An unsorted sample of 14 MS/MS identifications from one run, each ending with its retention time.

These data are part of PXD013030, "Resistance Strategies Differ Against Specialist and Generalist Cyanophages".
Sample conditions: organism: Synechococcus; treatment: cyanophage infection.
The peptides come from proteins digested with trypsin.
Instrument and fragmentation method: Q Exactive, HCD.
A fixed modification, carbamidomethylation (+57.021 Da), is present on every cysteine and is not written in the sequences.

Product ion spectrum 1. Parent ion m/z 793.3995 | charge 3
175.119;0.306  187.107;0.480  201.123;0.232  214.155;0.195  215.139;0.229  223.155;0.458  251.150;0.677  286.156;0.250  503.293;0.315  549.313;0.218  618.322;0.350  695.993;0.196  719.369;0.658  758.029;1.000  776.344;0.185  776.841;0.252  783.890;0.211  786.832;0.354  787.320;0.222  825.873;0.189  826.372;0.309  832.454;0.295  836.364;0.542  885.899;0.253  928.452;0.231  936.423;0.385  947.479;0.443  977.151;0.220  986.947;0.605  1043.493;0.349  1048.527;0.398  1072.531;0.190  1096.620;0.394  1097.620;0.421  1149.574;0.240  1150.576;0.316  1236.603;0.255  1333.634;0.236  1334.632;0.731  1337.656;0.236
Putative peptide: VWNSDGLVGITSTTDLTDSGLAR (confidence 99%)
Explained peaks: y1 = 175.119; y5 = 503.293; y6 = 618.322; y7 = 719.369; y8 = 832.454; y9 = 947.479; y10 = 1048.527; y11 = 1149.574; y12 = 1236.603; y13 = 1337.656; b2 = 286.156; b9 = 928.452; y11 M+1 = 1150.576
tR = 191.8 min

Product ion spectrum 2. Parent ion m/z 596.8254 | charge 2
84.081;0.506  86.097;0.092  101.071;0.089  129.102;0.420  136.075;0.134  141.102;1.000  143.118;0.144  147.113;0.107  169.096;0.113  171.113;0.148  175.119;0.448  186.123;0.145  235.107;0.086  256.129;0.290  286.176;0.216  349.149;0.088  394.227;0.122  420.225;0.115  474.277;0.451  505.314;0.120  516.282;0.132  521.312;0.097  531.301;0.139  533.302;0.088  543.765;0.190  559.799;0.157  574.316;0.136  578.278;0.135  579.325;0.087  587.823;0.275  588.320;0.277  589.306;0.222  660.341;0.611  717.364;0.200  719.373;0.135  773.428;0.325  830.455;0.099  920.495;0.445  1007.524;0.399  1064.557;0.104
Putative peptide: IFRNEGISTR (confidence 98%)
Explained peaks: y1 = 175.119; y5 = 533.302; b4 = 531.301; b5 = 660.341; b6 = 717.364; b7 = 830.455; y5-NH3 = 516.282; prec-H2O++ = 587.823; Imm-L/I = 86.097; prec-H2O++ M+1 = 588.320
tR = 46.7 min

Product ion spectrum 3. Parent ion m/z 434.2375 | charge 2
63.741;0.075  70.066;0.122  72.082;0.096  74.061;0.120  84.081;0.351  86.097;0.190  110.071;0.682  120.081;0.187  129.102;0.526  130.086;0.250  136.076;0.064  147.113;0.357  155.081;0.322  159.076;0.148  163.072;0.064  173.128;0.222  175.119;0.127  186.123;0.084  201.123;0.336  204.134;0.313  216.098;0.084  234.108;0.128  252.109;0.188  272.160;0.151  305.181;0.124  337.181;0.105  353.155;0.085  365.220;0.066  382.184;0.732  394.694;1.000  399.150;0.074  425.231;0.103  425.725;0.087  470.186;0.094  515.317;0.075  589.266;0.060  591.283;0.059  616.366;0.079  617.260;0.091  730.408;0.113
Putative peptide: HNTPLTGK (confidence 99%)
Explained peaks: y1 = 147.113; y2 = 204.134; y3 = 305.181; y5 = 515.317; y6 = 616.366; y7 = 730.408; b2 = 252.109; b3 = 353.155; y1-H2O = 129.102; y1-NH3 = 130.086; y2-H2O = 186.123; y4-NH3++ = 201.123; prec-H2O++ = 425.231; prec-NH3++ = 425.725; internal LTG = 272.160; Imm-P = 70.066; Imm-T = 74.061; Imm-K-NH3 = 84.081; Imm-L/I = 86.097; Imm-H = 110.071
tR = 43.1 min

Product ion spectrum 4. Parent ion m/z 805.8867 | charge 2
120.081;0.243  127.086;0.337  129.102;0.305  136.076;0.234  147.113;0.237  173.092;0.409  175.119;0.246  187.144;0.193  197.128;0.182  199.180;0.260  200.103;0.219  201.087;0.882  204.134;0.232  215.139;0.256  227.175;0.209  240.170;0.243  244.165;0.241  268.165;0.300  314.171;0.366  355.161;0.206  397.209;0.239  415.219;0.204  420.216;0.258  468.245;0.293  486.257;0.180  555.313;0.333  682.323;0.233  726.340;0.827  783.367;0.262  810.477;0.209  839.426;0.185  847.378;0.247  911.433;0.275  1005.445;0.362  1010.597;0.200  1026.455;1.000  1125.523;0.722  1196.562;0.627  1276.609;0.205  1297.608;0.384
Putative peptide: AELTAVDQTCFDLK (confidence 99%)
Explained peaks: y1 = 147.113; y5 = 682.323; y6 = 783.367; y7 = 911.433; y8 = 1026.455; y9 = 1125.523; y10 = 1196.562; y11 = 1297.608; b2 = 201.087; b3 = 314.171; b4 = 415.219; b5 = 486.257; y1-H2O = 129.102; b4-H2O = 397.209; b5-H2O = 468.245; a2 = 173.092; internal LT-CO = 187.144; internal LT-H2O = 197.128; internal LT = 215.139; Imm-F = 120.081
tR = 152.9 min

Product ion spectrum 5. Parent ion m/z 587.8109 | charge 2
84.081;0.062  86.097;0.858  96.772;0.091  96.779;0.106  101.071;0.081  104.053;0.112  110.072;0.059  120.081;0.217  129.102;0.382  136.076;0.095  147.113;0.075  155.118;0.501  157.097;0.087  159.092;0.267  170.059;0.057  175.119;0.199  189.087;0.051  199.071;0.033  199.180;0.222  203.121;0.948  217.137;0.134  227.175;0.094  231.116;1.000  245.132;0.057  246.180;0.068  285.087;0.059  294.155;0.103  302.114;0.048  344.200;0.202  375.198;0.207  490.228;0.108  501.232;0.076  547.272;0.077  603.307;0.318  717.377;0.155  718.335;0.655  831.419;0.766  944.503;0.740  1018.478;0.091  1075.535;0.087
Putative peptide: VMIIDLDAER (confidence 99%)
Explained peaks: y1 = 175.119; y3 = 375.198; y4 = 490.228; y5 = 603.307; y6 = 718.335; y7 = 831.419; y8 = 944.503; y9 = 1075.535; b2 = 231.116; b3 = 344.200; a2 = 203.121; internal II-CO = 199.180; internal MI-CO = 217.137; internal II = 227.175; internal MI = 245.132; Imm-L/I = 86.097; Imm-M = 104.053
tR = 155.6 min

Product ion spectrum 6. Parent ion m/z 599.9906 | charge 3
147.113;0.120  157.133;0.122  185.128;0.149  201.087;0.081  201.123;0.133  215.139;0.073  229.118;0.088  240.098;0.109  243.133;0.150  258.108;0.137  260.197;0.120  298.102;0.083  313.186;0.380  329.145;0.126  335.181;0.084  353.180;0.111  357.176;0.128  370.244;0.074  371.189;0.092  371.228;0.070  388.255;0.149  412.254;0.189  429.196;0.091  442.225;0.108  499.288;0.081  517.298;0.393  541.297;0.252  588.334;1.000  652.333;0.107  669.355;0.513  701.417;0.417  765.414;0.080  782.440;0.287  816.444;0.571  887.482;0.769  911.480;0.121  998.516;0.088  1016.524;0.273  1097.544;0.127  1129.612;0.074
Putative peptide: LAQVEQLEADLAEQLK (confidence 99%)
Explained peaks: y1 = 147.113; y2 = 260.197; y3 = 388.255; y4 = 517.298; y5 = 588.334; y6 = 701.417; y7 = 816.444; y8 = 887.482; y9 = 1016.524; y10 = 1129.612; b2 = 185.128; b3 = 313.186; b4 = 412.254; b5 = 541.297; b6 = 669.355; b7 = 782.440; b8 = 911.480; b10 = 1097.544; y3-H2O = 370.244; y3-NH3 = 371.228; y4-H2O = 499.288; y9-H2O = 998.516; b6-NH3 = 652.333; b7-NH3 = 765.414; a2 = 157.133; internal EA = 201.087; internal VE-CO = 201.123; internal LE-CO = 215.139; internal VE = 229.118; internal EQ-H2O = 240.098; internal LE = 243.133; internal EQ = 258.108; internal AEQ = 329.145; internal EQL-H2O = 353.180; internal QVE = 357.176; internal EQL = 371.189; internal LEAD = 429.196
tR = 218.5 min

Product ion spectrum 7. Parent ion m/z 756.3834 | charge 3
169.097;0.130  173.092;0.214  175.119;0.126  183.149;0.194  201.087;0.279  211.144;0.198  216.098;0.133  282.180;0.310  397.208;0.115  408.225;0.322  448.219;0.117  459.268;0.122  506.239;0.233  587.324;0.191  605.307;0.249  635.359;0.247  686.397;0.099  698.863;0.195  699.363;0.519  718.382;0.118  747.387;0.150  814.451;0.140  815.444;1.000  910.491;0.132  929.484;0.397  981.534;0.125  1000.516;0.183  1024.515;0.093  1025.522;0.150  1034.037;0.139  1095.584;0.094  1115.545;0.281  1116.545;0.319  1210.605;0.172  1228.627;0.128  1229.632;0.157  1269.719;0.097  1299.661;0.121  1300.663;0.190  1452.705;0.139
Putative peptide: AEETIRPLANDQNPLVCGAAK (confidence 99%)
Explained peaks: y5 = 506.239; y6 = 605.307; y8 = 815.444; y8++ = 408.225; y9 = 929.484; y19++ = 1034.037; b2 = 201.087; b8 = 910.491; b9 = 981.534; b10 = 1095.584; b11 = 1210.605; b13 = 1452.705; a2 = 173.092
Looks chimeric with: LPALDADQVQANVR, charge 2, m/z 755.41; its peaks: y1 = 175.119; b2 = 211.144; b3 = 282.180; y4 = 459.268; y5 = 587.324; y6 = 686.397; y7 = 814.451; y9 = 1000.516; y10 = 1115.545; y11 = 1228.627; y12 = 1299.661
tR = 133.1 min

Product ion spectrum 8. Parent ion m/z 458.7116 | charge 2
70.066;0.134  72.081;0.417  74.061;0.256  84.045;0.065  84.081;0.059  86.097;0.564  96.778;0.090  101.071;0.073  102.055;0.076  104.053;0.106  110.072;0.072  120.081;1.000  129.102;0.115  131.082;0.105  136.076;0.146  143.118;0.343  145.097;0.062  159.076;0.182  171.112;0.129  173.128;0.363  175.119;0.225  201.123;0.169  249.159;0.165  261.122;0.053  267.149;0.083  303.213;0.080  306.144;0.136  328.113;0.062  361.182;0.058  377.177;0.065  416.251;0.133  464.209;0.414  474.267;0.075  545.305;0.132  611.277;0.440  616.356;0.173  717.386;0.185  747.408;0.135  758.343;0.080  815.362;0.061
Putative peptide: TGFFSSDR (confidence 99%)
Explained peaks: y1 = 175.119; y3 = 377.177; y4 = 464.209; y5 = 611.277; y6 = 758.343; y7 = 815.362; b2 = 159.076; b3 = 306.144; a1 = 74.061; a2 = 131.082; Imm-F = 120.081
tR = 98.7 min

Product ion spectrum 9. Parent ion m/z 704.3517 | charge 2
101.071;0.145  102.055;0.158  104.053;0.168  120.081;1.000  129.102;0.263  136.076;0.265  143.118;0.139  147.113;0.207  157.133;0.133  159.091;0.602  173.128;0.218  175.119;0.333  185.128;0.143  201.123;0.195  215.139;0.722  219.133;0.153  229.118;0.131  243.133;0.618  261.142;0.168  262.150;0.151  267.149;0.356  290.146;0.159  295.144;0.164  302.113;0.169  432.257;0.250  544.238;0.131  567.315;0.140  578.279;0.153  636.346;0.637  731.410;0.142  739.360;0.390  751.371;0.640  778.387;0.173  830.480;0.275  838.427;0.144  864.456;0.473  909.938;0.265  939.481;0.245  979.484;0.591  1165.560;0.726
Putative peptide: IEWDLDGFGLSR (confidence 99%)
Explained peaks: y1 = 175.119; y2 = 262.150; y4 = 432.257; y6 = 636.346; y7 = 751.371; y8 = 864.456; y9 = 979.484; y10 = 1165.560; b2 = 243.133; b4 = 544.238; a2 = 215.139; internal LS-CO = 173.128; internal LS = 201.123; internal DL = 229.118; internal WD = 302.113; Imm-E = 102.055; Imm-F = 120.081; Imm-W = 159.091
tR = 204.3 min

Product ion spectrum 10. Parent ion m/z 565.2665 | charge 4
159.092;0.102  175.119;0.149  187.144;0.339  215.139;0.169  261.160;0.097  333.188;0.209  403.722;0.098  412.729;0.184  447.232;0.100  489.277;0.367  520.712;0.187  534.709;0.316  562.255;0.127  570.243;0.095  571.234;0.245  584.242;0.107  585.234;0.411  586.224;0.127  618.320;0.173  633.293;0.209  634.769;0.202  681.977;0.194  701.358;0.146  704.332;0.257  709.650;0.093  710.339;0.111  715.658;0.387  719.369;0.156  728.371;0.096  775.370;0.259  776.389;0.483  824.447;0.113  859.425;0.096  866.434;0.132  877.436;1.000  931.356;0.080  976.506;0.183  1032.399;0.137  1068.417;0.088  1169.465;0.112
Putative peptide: ITGDDWDRGEHVTGTEGVSAR (confidence 99%)
Explained peaks: y1 = 175.119; y3 = 333.188; y5 = 489.277; y6 = 618.320; y7 = 719.369; y8 = 776.389; y9 = 877.436; y10 = 976.506; y14++ = 728.371; y19+++ = 681.977; y20+++ = 715.658; b2 = 215.139; y7-H2O = 701.358; y9-H2O = 859.425; a2 = 187.144; Imm-W = 159.092
tR = 105.2 min

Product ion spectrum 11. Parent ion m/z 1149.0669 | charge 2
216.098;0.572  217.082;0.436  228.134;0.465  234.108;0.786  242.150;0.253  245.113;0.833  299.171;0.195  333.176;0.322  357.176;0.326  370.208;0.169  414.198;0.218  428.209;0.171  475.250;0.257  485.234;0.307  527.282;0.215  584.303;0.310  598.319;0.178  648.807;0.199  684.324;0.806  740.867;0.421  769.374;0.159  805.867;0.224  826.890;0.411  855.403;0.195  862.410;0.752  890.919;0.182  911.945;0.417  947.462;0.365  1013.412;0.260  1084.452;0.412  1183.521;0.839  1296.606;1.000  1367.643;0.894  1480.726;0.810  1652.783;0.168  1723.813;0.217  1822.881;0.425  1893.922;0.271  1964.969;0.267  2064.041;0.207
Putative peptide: DTTSDDIHQAVIAIGDAVAAVQS (confidence 99%)
Explained peaks: y2 = 234.108; y3 = 333.176; y5 = 475.250; b2 = 217.082; b9 = 1013.412; b10 = 1084.452; b11 = 1183.521; b12 = 1296.606; b12++ = 648.807; b13 = 1367.643; b13++ = 684.324; b14 = 1480.726; b14++ = 740.867; b15++ = 769.374; b16 = 1652.783; b16++ = 826.890; b17 = 1723.813; b17++ = 862.410; b18 = 1822.881; b18++ = 911.945; b19 = 1893.922; b19++ = 947.462; b20 = 1964.969; y2-H2O = 216.098; internal VQ = 228.134; internal AIG = 242.150; internal QAV = 299.171; internal AIGD = 357.176; internal AAVQ = 370.208
tR = 226.3 min

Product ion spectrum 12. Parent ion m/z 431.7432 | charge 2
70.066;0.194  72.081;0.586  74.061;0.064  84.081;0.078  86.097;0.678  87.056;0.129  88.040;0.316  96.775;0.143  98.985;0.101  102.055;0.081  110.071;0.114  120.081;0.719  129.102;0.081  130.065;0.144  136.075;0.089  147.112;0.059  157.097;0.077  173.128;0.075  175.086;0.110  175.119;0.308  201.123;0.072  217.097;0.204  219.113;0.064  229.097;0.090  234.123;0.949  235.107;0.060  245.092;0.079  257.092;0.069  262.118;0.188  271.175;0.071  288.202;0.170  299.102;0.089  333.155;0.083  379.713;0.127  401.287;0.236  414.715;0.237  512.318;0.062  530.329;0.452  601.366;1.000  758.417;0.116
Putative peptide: NFAEILR (confidence 99%)
Explained peaks: y1 = 175.119; y2 = 288.202; y3 = 401.287; y4 = 530.329; y5 = 601.366; b2 = 262.118; b3 = 333.155; y2-NH3 = 271.175; y4-H2O = 512.318; b2-NH3 = 245.092; a1 = 87.056; a2 = 234.123; internal FA = 219.113; Imm-L/I = 86.097; Imm-E = 102.055; Imm-F = 120.081
tR = 133.8 min

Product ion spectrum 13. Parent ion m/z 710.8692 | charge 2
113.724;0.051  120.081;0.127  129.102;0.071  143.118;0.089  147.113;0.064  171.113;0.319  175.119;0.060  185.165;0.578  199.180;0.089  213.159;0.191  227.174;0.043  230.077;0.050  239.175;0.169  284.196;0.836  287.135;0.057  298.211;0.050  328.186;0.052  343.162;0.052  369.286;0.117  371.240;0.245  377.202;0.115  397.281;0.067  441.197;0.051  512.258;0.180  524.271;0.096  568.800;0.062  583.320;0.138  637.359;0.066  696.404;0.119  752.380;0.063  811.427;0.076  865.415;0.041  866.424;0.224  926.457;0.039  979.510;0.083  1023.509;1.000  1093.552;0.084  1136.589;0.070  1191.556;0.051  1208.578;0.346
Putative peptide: LVDNLNDLFTEK (confidence 99%)
Explained peaks: y1 = 147.113; y3 = 377.202; y4 = 524.271; y5 = 637.359; y6 = 752.380; y7 = 866.424; y8 = 979.510; y9 = 1093.552; y10 = 1208.578; b2 = 213.159; b3 = 328.186; y1-H2O = 129.102; y10-NH3 = 1191.556; a2 = 185.165; internal DNL = 343.162; Imm-F = 120.081
Looks chimeric with: VALLPDDLPDPVR, charge 2, m/z 710.40; its peaks: b2 = 171.113; y1 = 175.119; b3 = 284.196; y3 = 371.240; b4 = 397.281; y5 = 583.320; y6 = 696.404; y7 = 811.427; y8 = 926.457; y9 = 1023.509; y10 = 1136.589
tR = 179.2 min

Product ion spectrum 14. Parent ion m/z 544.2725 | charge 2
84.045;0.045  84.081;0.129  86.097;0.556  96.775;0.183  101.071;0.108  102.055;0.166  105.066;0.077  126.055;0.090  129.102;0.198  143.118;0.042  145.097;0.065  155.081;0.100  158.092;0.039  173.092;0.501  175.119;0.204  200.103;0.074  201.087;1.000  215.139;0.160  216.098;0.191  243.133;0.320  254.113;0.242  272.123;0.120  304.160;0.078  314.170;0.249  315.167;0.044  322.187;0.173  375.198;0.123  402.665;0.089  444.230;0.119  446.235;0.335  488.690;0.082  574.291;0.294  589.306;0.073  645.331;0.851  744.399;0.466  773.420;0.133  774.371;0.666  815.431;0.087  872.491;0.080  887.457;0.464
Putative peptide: AELEAQAAER (confidence 99%)
Explained peaks: y1 = 175.119; y2 = 304.160; y3 = 375.198; y4 = 446.235; y5 = 574.291; y6 = 645.331; y7 = 774.371; y8 = 887.457; y8++ = 444.230; b2 = 201.087; b3 = 314.170; y1-NH3 = 158.092; a2 = 173.092; internal AQ = 200.103; internal EL-CO = 215.139; internal EL = 243.133; internal AAE-H2O = 254.113; internal AAE = 272.123; Imm-E-H2O = 84.045; Imm-L/I = 86.097; Imm-Q = 101.071; Imm-E = 102.055
tR = 64.9 min